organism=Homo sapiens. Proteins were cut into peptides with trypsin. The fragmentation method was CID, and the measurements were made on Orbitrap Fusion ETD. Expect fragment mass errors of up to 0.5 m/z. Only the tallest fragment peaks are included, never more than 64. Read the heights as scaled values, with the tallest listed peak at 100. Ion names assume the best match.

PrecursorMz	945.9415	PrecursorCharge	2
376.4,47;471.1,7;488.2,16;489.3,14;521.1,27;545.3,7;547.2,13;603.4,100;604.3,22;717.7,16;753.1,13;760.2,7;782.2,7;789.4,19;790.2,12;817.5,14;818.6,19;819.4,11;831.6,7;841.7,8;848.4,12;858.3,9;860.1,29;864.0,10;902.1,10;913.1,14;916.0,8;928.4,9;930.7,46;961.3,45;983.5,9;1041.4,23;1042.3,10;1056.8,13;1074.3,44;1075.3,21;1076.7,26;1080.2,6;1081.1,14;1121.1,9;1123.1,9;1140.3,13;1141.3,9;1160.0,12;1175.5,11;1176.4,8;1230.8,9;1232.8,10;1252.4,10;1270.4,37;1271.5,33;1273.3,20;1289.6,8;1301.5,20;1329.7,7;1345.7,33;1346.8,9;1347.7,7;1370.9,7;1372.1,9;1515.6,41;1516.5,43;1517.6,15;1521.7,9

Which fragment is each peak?
376.4 → y1+ +K(tmt)
603.4 → y3+ +NI
817.5 → y5+ +TL
930.7 → y6+ +I
1230.8 → y8+ +GY(ph)
1345.7 → y9+ +D
961.3 → b7+
1074.3 → b8+ +I
1175.5 → b9+ +T
1515.6 → b12+ +LNI
1270.4 → b10-H2O+
604.3 → y3+ isotope
1075.3 → b8+ isotope
1176.4 → b9+ isotope
1271.5 → b10-H2O+ isotope
1346.8 → y9+ isotope
1516.5 → b12+ isotope

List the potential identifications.
* (ac)-MQDEDGY(ph)ITLNIK(tmt) - 0.99

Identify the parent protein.
C-type lectin domain family 1 member B (CLEC1B, Q9P126), residues 1 to 13.